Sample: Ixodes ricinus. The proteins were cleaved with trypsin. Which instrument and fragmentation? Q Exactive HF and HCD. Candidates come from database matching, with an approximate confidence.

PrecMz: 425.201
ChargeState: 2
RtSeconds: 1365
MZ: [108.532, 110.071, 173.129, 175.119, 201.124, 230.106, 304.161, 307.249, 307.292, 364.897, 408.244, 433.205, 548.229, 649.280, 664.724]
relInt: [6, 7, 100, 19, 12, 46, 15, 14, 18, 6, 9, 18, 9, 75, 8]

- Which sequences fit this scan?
  SITDEER
Chance of being right: 0.99
Next best: none

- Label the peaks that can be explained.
  175.12: y1
304.16: y2
433.21: y3
548.23: y4
649.28: y5
201.12: b2
173.13: a2

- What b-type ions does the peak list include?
  b2.

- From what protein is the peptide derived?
  Tropomyosin (A0A6B0V785), residues 164 to 170 (not unique: other genes encoding it, 3).

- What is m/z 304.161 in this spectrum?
  m/z 304.161 is assigned as y2, that is, the last 2 residues (ER), charge 1+.

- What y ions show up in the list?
  y1, y2, y3, y4 and y5.